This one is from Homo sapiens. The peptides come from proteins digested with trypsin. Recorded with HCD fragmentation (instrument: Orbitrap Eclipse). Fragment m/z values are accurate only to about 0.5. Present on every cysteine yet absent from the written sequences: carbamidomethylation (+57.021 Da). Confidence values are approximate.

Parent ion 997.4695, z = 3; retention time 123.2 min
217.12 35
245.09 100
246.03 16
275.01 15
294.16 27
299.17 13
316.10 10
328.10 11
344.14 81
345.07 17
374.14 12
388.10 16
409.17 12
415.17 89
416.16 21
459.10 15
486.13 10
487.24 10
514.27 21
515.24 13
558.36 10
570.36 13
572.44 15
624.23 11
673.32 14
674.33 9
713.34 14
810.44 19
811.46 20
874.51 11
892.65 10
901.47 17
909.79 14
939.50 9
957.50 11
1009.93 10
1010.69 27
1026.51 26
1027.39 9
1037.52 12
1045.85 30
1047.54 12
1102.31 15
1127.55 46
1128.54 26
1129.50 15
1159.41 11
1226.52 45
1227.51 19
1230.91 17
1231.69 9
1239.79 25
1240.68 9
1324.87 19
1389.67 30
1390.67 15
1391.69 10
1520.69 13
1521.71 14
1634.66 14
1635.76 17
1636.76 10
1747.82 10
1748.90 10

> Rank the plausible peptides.
DEVAVCNLASLALNMYVTSEHTYDFK (confidence 99%)

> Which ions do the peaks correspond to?
245.09 b_2+ | 415.17 b_4+ | 344.14 b_3+ | 1127.55 y_9+ | 1226.52 y_10+ | 217.12 a_2+ | 1045.85 y_18++ | 1389.67 y_11+ | 294.16 y_2+ | 1026.51 y_8+ | 1128.54 y_9+ M+1 | 514.27 b_5+ | 416.16 b_4+ M+1 | 810.44 y_6+ | 1227.51 y_10+ M+1 | 1635.76 y_13+ M+1 | 901.47 b_8+ | 1102.31 y_19++ | 1390.67 y_11+ M+1 | 572.44 y_4+ | 1634.66 y_13+ | 673.32 y_5+ | 1521.71 y_12+ M+1 | 1520.69 y_12+ | 409.17 y_3+ | 874.51 y_14++ | 1159.41 y_20++ or b_21++ | 957.50 y_16-H2O++ | 316.10 a_3+ | 1747.82 y_14+ | 1748.90 y_14+ M+1 | 1009.93 y_17++ | 939.50 y_7+ | 1027.39 y_8+ M+1